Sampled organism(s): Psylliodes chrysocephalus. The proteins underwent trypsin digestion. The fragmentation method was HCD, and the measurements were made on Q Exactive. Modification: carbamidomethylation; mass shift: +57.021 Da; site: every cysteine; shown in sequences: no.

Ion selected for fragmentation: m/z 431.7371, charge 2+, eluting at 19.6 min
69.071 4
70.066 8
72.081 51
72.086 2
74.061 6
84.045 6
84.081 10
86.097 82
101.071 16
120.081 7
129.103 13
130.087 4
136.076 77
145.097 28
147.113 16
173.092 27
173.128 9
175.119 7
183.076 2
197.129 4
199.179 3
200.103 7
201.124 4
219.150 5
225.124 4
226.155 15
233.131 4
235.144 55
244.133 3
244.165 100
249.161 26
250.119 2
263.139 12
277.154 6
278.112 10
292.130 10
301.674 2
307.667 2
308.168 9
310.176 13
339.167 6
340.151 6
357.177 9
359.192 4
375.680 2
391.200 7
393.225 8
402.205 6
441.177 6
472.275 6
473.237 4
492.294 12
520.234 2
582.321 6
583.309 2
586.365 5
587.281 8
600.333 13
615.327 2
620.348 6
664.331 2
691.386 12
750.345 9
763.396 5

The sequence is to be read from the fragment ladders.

The neutral mass calculated from the precursor m/z 431.7371 and charge 2+ is 861.460 Da.

Take water plus a proton (19.018) as the start and read the y series from the C-terminus:
y1 147.113: +128.095 = K
y2 244.165: +97.052 = P
y3 359.192: +115.027 = D
y4 472.275: +113.083 = L/I
y5 600.333: +128.058 = Q
y6 763.396: +163.063 = Y
The last y ion falls 99.07 short of MH+, which corresponds to V

b series, read from the N-terminus, starting from a proton (1.007):
b2 263.139: +262.132 = a gap that fits V + Y (order open)
b3 391.200: +128.061 = Q

Matched peptide: VYQIDPK. Calculated mass: 861.460 Da. Note that the steps do not separate L from I.

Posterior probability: 0.99
Peak annotations: 147.113 -> y1, 244.165 -> y2, 359.192 -> y3, 472.275 -> y4, 600.333 -> y5, 763.396 -> y6, 263.139 -> b2, 391.200 -> b3, 129.103 -> y1-H2O, 130.087 -> y1-NH3, 226.155 -> y2-H2O, 582.321 -> y5-H2O, 583.309 -> y5-NH3, 235.144 -> a2, 292.130 -> internal-YQ, 357.177 -> internal-QID, 70.066 -> imm(P), 72.081 -> imm(V), 84.045 -> imm(Q-NH3), 84.081 -> imm(K-NH3), 86.097 -> imm(L/I), 101.071 -> imm(Q), 136.076 -> imm(Y)